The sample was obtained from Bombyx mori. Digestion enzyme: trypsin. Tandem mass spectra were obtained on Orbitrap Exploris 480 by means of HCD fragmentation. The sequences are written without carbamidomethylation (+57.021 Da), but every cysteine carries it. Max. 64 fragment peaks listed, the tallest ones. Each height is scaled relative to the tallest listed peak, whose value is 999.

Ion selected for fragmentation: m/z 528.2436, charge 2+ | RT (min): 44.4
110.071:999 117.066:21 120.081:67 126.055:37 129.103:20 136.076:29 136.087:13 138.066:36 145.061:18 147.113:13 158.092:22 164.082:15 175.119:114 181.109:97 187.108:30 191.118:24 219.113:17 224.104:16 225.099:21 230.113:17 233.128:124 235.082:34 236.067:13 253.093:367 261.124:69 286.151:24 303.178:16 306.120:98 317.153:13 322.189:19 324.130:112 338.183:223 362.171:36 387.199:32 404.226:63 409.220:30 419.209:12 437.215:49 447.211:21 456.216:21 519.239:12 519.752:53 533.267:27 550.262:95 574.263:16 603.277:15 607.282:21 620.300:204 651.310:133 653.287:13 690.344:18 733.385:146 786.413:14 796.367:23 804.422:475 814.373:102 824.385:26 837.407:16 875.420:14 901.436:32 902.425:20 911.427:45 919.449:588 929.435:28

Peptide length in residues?
Its length is 9 residues.

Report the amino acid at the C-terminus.
Arginine, symbol R.

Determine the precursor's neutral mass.
1054.473 Da, found by subtracting 1.00728 from the m/z and multiplying the difference by 2.

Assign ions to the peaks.
y1 175.119, y2 338.183, y4 550.262, y5 651.310, y6 814.373, y7 911.427, y7++ 456.216, b2 145.061, b6 603.277, y1-NH3 158.092, y5-H2O++ 317.153, y6-H2O 796.367, y7-H2O++ 447.211, b3-H2O 224.104, a2 117.066, p-H2O++ 519.239, imm Y 136.076

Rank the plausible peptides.
GSPYTPDYR (confident)

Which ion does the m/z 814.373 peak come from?
m/z 814.373 = y6; the last 6 residues (YTPDYR), charge 1+.

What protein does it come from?
Inorganic pyrophosphatase (A0A8R2AGM7), residues 54 to 62 (shared; other genes: 1).

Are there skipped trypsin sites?
No.

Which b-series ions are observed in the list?
b2 and b6.